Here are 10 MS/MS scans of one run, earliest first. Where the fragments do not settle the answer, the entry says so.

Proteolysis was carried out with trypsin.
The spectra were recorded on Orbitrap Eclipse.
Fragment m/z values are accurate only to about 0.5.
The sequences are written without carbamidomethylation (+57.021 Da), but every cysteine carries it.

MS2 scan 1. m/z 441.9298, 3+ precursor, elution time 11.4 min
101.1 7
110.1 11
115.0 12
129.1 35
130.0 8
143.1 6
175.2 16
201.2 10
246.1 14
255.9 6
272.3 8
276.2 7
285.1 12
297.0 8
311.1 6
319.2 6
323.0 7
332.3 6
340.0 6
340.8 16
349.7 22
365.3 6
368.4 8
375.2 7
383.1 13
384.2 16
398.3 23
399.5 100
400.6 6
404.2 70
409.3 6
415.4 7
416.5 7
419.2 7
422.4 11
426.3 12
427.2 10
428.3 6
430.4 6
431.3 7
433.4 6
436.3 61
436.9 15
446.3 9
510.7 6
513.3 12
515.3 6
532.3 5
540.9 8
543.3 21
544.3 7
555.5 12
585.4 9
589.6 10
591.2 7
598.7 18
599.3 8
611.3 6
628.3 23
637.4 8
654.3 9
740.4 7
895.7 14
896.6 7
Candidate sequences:
1) VDGRRPIGARAR - fairly high
Explained intensity: 18%
Labelled peaks: 175.2 y1; 246.1 y2; 272.3 b3; 384.2 y3-H2O or b11 3+; 426.3 b8 2+; 436.3 prec-H2O 3+; 513.3 y5-NH3; 555.5 y10 2+; 740.4 y7

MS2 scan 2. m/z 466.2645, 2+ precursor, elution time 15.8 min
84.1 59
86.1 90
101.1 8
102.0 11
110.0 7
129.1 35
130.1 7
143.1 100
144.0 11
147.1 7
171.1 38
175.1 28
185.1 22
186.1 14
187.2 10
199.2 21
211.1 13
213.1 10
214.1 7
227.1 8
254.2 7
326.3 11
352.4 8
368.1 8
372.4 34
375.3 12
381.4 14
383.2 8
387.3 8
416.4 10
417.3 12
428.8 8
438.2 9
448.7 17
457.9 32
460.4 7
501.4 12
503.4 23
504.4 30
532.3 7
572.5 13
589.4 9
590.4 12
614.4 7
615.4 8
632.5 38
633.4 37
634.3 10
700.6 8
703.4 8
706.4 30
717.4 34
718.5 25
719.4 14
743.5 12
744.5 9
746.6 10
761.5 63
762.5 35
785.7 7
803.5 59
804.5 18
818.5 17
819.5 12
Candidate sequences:
1) GIEESLRK - fairly high
Explained intensity: 39%
Labelled peaks: 86.1 imm L/I; 129.1 y1-H2O; 143.1 a2; 147.1 y1; 171.1 b2; 381.4 y6 2+; 416.4 y3; 428.8 y7-H2O 2+; 438.2 y7 2+; 503.4 y4; 614.4 y5-H2O; 615.4 y5-NH3; 632.5 y5; 743.5 y6-H2O; 761.5 y6; 762.5 y6 isotope; 785.7 b7

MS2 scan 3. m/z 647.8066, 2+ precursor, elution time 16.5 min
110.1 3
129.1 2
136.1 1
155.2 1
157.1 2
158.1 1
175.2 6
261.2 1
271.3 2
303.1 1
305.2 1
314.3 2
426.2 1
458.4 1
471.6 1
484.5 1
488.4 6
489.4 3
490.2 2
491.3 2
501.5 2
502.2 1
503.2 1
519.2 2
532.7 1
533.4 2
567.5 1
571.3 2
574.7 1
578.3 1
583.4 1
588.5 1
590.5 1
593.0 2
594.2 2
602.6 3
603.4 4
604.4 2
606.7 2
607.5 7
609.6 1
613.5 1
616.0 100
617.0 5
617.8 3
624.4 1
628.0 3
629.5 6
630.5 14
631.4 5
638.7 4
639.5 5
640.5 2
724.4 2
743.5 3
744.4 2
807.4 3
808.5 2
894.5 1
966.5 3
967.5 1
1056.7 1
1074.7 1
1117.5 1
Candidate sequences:
1) RM[+15.9949]GESDDSILR - medium
Labelled peaks: 129.1 a1; 175.2 y1; 488.4 y4; 603.4 y5; 604.4 y5 isotope; 807.4 b7; 808.5 b7 isotope

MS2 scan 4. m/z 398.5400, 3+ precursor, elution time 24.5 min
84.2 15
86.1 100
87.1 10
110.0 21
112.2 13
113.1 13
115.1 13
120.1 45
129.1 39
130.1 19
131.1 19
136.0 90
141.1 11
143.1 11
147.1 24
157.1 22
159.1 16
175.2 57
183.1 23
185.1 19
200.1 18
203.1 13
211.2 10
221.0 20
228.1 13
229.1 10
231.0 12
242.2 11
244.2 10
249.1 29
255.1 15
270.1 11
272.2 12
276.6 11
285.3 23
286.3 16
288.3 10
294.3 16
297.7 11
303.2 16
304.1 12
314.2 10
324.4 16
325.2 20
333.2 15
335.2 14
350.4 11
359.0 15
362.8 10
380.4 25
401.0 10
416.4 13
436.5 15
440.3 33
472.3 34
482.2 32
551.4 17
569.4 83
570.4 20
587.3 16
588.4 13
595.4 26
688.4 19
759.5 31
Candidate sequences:
1) GTYLATFHQR - high
Explained intensity: 36%
Labelled peaks: 86.1 imm L/I; 110.0 imm H; 120.1 imm F; 131.1 a2; 136.0 imm Y; 141.1 b2-H2O; 159.1 b2; 175.2 y1; 303.2 y2; 380.4 y6 2+; 440.3 y3; 587.3 y4; 688.4 y5; 759.5 y6

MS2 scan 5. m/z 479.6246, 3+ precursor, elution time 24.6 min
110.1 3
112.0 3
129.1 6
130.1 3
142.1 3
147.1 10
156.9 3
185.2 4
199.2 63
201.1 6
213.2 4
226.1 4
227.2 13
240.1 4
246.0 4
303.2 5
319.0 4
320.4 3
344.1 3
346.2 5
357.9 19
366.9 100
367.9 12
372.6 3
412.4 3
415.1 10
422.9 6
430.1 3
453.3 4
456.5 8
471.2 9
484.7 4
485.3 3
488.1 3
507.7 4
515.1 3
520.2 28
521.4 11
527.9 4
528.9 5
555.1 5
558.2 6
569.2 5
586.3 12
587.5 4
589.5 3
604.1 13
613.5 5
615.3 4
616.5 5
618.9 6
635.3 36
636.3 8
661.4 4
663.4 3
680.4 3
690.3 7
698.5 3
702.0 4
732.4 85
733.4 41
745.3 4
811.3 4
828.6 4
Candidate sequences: unknown

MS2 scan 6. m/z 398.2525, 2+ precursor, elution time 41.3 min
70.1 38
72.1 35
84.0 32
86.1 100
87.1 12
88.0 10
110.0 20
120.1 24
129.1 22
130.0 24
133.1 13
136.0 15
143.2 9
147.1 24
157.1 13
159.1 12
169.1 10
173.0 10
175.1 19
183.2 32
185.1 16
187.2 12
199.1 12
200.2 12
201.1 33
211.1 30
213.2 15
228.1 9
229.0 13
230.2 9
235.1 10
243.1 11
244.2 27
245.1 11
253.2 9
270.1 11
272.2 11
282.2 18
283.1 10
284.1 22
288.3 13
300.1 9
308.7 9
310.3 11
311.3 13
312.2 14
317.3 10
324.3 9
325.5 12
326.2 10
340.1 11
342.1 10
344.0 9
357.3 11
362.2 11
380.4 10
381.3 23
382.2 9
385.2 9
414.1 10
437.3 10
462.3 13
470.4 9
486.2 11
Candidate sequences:
1) IDPLLPK - fairly high
Explained intensity: 19%
Labelled peaks: 70.1 imm P; 147.1 y1; 201.1 a2; 211.1 b2-H2O; 229.0 b2; 244.2 y2; 326.2 b3; 357.3 y3; 470.4 y4

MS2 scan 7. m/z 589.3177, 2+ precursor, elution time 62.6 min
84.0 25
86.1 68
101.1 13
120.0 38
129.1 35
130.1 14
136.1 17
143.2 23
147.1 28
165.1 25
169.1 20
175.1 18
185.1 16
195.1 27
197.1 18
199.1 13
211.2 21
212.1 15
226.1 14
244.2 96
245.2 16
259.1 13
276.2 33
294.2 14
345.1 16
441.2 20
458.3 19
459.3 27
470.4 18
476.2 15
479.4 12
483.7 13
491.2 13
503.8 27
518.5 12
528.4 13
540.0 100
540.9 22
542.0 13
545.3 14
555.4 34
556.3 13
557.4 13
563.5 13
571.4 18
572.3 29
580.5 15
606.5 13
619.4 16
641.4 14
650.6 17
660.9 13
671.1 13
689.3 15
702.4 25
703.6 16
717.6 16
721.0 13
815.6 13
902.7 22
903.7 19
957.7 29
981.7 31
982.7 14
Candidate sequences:
1) M[+15.9949]QSIFPTIPK - fairly high
Explained intensity: 34%
Labelled peaks: 86.1 imm L/I; 129.1 y1-H2O; 147.1 y1; 226.1 y2-H2O; 244.2 y2; 259.1 b2-NH3; 276.2 b2; 345.1 b3-H2O; 458.3 y4 or b4-H2O; 459.3 b4-NH3; 476.2 b4; 555.4 y5; 556.3 y5 isotope; 580.5 prec-H2O 2+; 702.4 y6; 815.6 y7; 902.7 y8

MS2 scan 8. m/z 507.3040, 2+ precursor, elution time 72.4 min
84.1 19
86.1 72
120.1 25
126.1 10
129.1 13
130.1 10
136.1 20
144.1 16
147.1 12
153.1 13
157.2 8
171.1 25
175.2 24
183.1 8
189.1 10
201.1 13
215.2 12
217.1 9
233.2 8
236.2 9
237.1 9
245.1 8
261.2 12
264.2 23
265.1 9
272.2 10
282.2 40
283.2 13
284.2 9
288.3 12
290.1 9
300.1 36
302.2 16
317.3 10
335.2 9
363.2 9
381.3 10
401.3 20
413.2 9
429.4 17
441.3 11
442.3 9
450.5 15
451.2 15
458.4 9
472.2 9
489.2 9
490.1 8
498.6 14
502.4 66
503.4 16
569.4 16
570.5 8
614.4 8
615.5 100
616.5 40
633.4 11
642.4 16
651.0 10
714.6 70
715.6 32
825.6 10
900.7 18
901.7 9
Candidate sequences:
1) LGEEILALR - fairly high
Explained intensity: 30%
Labelled peaks: 153.1 b2-H2O; 157.2 y1-H2O; 171.1 b2; 175.2 y1; 272.2 a3; 282.2 b3-H2O; 288.3 y2; 300.1 b3; 429.4 b4; 472.2 y4; 498.6 prec-H2O 2+; 714.6 y6; 715.6 y6 isotope; 825.6 y7-H2O; 900.7 y8; 901.7 y8 isotope

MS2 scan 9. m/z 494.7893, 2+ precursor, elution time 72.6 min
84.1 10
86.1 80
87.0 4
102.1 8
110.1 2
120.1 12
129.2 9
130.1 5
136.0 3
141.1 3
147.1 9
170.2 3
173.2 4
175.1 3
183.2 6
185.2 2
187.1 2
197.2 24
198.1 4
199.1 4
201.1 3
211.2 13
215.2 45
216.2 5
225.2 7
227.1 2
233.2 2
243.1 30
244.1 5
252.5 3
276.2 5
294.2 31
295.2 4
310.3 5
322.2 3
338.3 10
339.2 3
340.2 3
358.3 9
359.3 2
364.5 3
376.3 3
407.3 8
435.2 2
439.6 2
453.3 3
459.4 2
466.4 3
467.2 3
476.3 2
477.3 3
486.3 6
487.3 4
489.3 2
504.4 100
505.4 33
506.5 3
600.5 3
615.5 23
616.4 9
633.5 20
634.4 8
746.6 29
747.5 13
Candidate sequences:
1) ELLEPLFK - fairly high
Explained intensity: 71%
Labelled peaks: 86.1 imm L/I; 102.1 a1; 120.1 imm F; 129.2 y1-H2O; 147.1 y1; 215.2 a2; 225.2 b2-H2O; 243.1 b2; 294.2 y2; 338.3 b3-H2O; 407.3 y3; 467.2 b4-H2O; 504.4 y4; 505.4 y4 isotope; 615.5 y5-H2O; 633.5 y5; 634.4 y5 isotope; 746.6 y6; 747.5 y6 isotope

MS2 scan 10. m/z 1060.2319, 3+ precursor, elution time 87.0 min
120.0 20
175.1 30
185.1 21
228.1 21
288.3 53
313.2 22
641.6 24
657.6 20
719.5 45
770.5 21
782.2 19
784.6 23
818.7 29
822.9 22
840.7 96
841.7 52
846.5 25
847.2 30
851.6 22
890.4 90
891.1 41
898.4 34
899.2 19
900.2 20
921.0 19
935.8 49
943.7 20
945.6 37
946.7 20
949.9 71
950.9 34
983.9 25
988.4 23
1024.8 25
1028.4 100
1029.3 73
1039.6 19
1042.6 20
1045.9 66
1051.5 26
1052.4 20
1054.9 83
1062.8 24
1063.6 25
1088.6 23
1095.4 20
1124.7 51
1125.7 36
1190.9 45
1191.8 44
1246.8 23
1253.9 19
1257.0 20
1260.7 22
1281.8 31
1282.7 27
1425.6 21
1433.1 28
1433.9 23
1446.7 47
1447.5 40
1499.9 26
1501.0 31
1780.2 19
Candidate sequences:
1) VLTLSERPLDFLDLERPPTTPQNEEIR - fairly high
Explained intensity: 39%
Labelled peaks: 120.0 imm F; 175.1 y1; 185.1 a2; 288.3 y2; 641.6 y11 2+; 719.5 y12 2+; 770.5 y6-H2O; 840.7 y14 2+; 846.5 y21 3+; 898.4 y15 2+; 949.9 b16 2+; 1028.4 y17 2+; 1124.7 b10; 1125.7 b10 isotope; 1190.9 y20 2+; 1253.9 b11-H2O; 1281.8 y11; 1282.7 y11 isotope; 1433.1 y24 2+; 1446.7 b25 2+; 1499.9 b13